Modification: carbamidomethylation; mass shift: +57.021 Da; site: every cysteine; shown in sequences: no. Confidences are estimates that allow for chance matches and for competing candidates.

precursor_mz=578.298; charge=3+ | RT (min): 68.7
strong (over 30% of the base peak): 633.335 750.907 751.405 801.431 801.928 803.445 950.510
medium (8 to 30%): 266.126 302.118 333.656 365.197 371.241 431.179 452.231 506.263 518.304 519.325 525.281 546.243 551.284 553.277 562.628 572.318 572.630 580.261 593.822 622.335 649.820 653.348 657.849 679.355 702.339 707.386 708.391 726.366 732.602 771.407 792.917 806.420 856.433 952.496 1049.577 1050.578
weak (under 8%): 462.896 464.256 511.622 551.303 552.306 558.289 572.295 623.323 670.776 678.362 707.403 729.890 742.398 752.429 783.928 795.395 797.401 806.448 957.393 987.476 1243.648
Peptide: MTSVAGHVFGIDFVPR (0.50) / MTSVAGHVFGLDFVPR (0.50)
Leucine and isoleucine cannot be told apart here.
Measured neutral mass: 1731.872 Da
Peaks accounted for, taking the likeliest candidate: 266.13 (AGH internal), 302.12 (b3-H2O), 333.66 (b7-H2O++), 365.20 (y6-NH3++), 371.24 (y3), 518.30 (y4), 572.30 (prec-H2O+++), 572.63 (prec-NH3+++), 593.82 (y10++), 622.34 (y11++), 633.34 (y5), 657.85 (y12++), 707.39 (y13++), 742.40 (y14-NH3++), 750.91 (y14++), 751.41 (y14++ isotope), 792.92 (y15-NH3++), 801.43 (y15++), 801.93 (y15++ isotope), 803.45 (y7), 950.51 (y8), 987.48 (b10), 1049.58 (y9), 1243.65 (y11)

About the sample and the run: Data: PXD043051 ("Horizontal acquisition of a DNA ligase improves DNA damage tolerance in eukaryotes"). Sample species: Adineta vaga. The sample: material: whole animal soluble protein extract. Protease for the digest: trypsin. Mass spectrometer: timsTOF Pro.